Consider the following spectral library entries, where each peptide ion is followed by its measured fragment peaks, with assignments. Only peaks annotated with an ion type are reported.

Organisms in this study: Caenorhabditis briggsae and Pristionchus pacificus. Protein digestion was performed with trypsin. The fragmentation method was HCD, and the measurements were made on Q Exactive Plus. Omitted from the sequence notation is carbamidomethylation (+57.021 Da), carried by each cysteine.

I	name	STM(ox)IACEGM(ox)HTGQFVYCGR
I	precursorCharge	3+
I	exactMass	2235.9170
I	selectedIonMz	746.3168
mz, RelativeIntensity, annotation
175.119, 12, y(1)
189.087, 10, b(2)
272.125, 10, b(3)-64
318.113, 13, b(3)-18
336.122, 35, b(3)
555.235, 14, y(4)
654.305, 8, y(5)
714.820, 19, y(12)(2+)
779.333, 14, y(13)(2+)
801.375, 9, y(6)
827.352, 13, y(14)-64(2+)
859.346, 44, y(14)(2+)
885.871, 11, y(15)-18(2+)
894.868, 100, y(15)(2+)
919.406, 15, y(16)-64(2+)
951.411, 40, y(16)(2+)
986.451, 20, y(8)
1024.930, 9, y(17)(2+)
1087.499, 13, y(9)
//
Conf.: high, 99%

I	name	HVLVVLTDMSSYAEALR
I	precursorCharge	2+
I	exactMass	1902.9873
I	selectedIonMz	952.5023
mz, RelativeIntensity, annotation
136.076, 14, imm. Y
175.120, 12, y(1)
209.140, 66, a(2)
213.160, 7, VL internal
215.139, 3, LT internal
237.135, 100, b(2)
312.228, 5, VLV internal
332.209, 27, b(3)-18
350.219, 37, b(3)
359.241, 4, y(3)
421.293, 9, a(4)
449.288, 53, b(4)
520.364, 5, a(5)
548.356, 37, b(5)
661.441, 23, b(6)
762.493, 6, b(7)
809.415, 6, y(7)
877.523, 5, b(8)
896.452, 8, y(8)
943.500, 15, precursor-18(2+)
1008.553, 5, b(9)
1027.490, 18, y(9)
1095.580, 3, b(10)
1142.522, 19, y(10)
1243.562, 40, y(11)
1356.645, 43, y(12)
1455.716, 40, y(13)
1554.783, 28, y(14)
1667.872, 64, y(15)
1766.929, 5, y(16)
//
Conf.: high, 99%

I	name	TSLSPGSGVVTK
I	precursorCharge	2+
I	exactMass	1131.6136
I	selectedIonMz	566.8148
mz, RelativeIntensity, annotation
84.081, 4, imm. K-17
86.097, 73, imm. L/I
129.103, 8, y(1)-18
147.113, 10, y(1)
161.092, 19, a(2)
171.076, 10, b(2)-18
173.129, 9, SL-28 internal
189.087, 37, b(2)
201.124, 26, SL internal
248.160, 6, y(2)
270.145, 16, SLS-18 internal
284.160, 42, b(3)-18
288.155, 6, SLS internal
302.171, 11, b(3)
371.193, 12, b(4)-18
372.716, 41, y(8)(2+)
389.203, 20, b(4)
416.234, 9, y(9)(2+)
497.271, 5, PGSGVV internal
558.301, 5, precursor-17(2+)
647.372, 7, y(7)
744.426, 100, y(8)
831.457, 42, y(9)
944.546, 15, y(10)
//
Conf.: high, 99%

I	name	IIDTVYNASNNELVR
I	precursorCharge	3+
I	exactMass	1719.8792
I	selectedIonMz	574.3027
mz, RelativeIntensity, annotation
136.076, 100, imm. Y
173.129, 10, TV-28 internal
175.119, 37, y(1)
199.181, 100, a(2)
201.123, 11, TV internal
217.082, 15, DT internal
227.176, 38, b(2)
274.188, 18, y(2)
278.114, 31, YN internal
298.140, 34, DTV-18 internal
312.157, 8, IDT-18 internal
316.150, 19, DTV internal
330.167, 8, IDT internal
342.203, 13, b(3)
387.271, 33, y(3)
425.240, 13, b(4)-18
429.235, 15, IDTV internal
443.252, 12, b(4)
516.316, 20, y(4)
524.309, 19, b(5)-18
542.318, 19, b(5)
630.358, 38, y(5)
727.372, 12, y(6)-17
744.400, 61, y(6)
814.408, 15, y(7)-17
819.420, 12, b(7)
831.432, 82, y(7)
885.453, 8, y(8)-17
890.472, 8, b(8)
902.468, 33, y(8)
999.493, 17, y(9)-17
1016.512, 27, y(9)
1162.550, 14, y(10)-17
1179.573, 14, y(10)
//
Conf.: high, 99%